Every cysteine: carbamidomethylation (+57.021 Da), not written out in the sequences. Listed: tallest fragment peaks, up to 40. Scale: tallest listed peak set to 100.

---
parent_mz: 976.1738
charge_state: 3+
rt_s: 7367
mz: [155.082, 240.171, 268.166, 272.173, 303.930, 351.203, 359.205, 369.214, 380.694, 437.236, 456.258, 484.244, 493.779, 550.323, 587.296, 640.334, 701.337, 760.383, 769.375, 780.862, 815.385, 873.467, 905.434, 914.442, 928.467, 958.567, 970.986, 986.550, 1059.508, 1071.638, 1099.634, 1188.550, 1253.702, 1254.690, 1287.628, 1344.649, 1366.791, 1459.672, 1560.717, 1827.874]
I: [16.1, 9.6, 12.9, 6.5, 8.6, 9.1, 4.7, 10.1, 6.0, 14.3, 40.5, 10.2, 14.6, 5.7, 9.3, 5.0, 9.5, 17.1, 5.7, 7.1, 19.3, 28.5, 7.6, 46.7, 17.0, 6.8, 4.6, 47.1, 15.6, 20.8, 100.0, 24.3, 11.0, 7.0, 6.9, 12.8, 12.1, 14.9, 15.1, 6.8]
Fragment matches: 272.173: y2, 359.205: y3, 456.258: y4, 587.296: y5, 701.337: y6, 815.385: y7, 928.467: y8, 1059.508: y9, 1188.550: y10, 1287.628: y11, 1344.649: y12, 1459.672: y13, 1560.717: y14, 780.862: y14(2+), 1827.874: y17, 914.442: y17(2+), 970.986: y18(2+), 760.383: b6, 380.694: b6(2+), 873.467: b7, 437.236: b7(2+), 986.550: b8, 493.779: b8(2+), 1099.634: b9, 550.323: b9(2+), 1253.702: b11, 1366.791: b12, 905.434: y17-H2O(2+), 1071.638: a9, 155.082: internal PG, 268.166: internal IPG, 369.214: internal PGIT, 484.244: internal PGITN[Deamidated]
Proposed sequence: RVPFMELIIPGITN[Deamidated]GVEMLNNMPSPR
Assignment confidence: 0.99
Alternatives: none in contention
Molecular formula: C129H212N34O37S3
Mass error: +2.8 ppm
Matched intensity: 92%
Backbone bonds with an ion: 18 of 25
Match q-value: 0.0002
From protein: Sulfotransferase 1 family member D1 (Sult1d1, Q3UZZ6)
Residues: 78-103
Protein's organism: Mus musculus
Stretches of unproven order: R1-E6, P10-G11, P25-R26

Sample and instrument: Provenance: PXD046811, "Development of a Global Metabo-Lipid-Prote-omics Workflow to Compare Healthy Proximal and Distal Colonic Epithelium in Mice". The sample was sourced from Mus musculus. The sample: genotype: wild type; health: healthy. Digestion was done with trypsin. The fragmentation method was HCD, and the measurements were made on Q Exactive HF-X.